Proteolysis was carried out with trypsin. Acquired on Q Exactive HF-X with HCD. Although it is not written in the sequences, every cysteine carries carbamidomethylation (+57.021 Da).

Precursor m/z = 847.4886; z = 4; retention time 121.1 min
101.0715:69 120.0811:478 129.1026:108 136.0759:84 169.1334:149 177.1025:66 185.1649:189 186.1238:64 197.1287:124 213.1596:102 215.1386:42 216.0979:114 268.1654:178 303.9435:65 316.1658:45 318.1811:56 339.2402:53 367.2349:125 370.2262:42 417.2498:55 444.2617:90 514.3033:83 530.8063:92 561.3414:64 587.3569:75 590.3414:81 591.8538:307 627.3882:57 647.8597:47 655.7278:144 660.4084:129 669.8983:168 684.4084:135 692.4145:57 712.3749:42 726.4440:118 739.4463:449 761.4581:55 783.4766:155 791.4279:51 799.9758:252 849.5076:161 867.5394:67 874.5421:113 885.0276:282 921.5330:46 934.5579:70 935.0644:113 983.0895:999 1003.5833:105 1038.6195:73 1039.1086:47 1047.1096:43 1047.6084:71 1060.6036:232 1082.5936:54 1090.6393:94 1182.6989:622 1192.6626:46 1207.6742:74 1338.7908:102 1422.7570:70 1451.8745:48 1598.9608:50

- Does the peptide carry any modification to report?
  Modifications to report: none.

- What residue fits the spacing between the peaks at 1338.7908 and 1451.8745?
  Measured gap 113.0837 versus residue mass 113.0841: a match to leucine or isoleucine (L/I).

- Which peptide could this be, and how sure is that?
  VLGKYVTLEGFSQPVAVFLGVPFAKPPLGSLR
Est. probability: 99%

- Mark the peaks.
  imm. Q 101.0715 | imm. F 120.0811 | imm. Y 136.0759 | internal PV-CO 169.1334 | a2 185.1649 | internal GK 186.1238 | internal PV 197.1287 | b2 213.1596 | internal TL 215.1386 | internal SQ 216.0979 | internal PVA 268.1654 | internal PFA 316.1658 | internal AVF 318.1811 | internal PVAV 367.2349 | y7 2+ 370.2262 | internal VAVF 417.2498 | internal PFAK 444.2617 | internal PVAVF 514.3033 | b10 2+ 530.8063 | b5 561.3414 | y11 2+ 591.8538 | internal PVAVFL 627.3882 | b12 2+ 647.8597 | y19 3+ 655.7278 | b6 660.4084 | y13 2+ 669.8983 | y14 2+ 726.4440 | y7 739.4463 | b7 761.4581 | y15 2+ 799.9758 | y16 2+ 849.5076 | y8 867.5394 | b8 874.5421 | y17 2+ 885.0276 | y18 2+ 934.5579 | y18 2+ 13C 935.0644 | y19 2+ 983.0895 | b9 1003.5833 | y20 2+ 1047.1096 | y20 2+ 13C 1047.6084 | b10 1060.6036 | y21 2+ 1090.6393 | y11 1182.6989 | b11 1207.6742 | y13 1338.7908 | b13 1422.7570 | y14 1451.8745